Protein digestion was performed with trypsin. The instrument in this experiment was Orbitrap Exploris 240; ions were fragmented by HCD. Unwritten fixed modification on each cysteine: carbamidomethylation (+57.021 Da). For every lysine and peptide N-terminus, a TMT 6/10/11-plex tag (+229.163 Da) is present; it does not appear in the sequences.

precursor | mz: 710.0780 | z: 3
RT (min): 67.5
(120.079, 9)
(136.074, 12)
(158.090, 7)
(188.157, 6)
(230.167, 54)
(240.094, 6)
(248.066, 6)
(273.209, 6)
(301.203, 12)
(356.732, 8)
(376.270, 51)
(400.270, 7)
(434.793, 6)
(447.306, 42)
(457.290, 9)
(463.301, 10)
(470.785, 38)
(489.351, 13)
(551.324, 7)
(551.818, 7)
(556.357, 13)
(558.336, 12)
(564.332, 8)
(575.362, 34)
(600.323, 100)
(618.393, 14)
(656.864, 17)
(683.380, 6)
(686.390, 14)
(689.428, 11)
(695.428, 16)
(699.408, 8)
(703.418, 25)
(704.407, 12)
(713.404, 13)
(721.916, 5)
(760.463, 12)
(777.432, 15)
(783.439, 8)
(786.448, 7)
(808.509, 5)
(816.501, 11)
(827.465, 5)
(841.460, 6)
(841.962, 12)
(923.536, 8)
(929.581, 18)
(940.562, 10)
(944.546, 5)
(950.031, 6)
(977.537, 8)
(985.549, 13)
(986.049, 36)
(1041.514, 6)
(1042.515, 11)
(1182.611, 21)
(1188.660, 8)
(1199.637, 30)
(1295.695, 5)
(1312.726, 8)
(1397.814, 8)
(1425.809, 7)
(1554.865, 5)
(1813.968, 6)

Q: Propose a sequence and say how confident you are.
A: AVGVRLDSGDLLQQAK, 99%

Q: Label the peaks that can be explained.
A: {"whole tag": 230.167, "a1": 273.209, "b1": 301.203, "b5²⁺": 356.732, "y1": 376.270, "b2": 400.270, "y2": 447.306, "b3": 457.290, "b7²⁺": 470.785, "y8²⁺": 551.324, "b4": 556.357, "y3-NH3": 558.336, "y3": 575.362, "b10²⁺": 600.323, "b11²⁺": 656.864, "y4-NH3": 686.390, "b5-NH3": 695.428, "y4": 703.418, "parent-NH3³⁺": 704.407, "b12²⁺": 713.404, "b13²⁺": 777.432, "b6-NH3": 808.509, "y5": 816.501, "y13-H2O²⁺": 827.465, "b14²⁺": 841.460, "b14²⁺ iso1": 841.962, "b7-NH3": 923.536, "y6": 929.581, "b7": 940.562, "b10-NH3": 1182.611, "y9": 1188.660, "b10": 1199.637, "b11-NH3": 1295.695, "b11": 1312.726, "a12": 1397.814, "b12": 1425.809, "y12-H2O": 1554.865}

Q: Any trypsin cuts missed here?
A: The enzyme failed to cut after R5, giving a count of 1.

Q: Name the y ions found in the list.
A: y1, y2, y3, y4, y5, y6, y8 and y9.

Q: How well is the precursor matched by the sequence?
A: The calculated m/z equals 710.0879; accordingly, the error equals -13.9 ppm.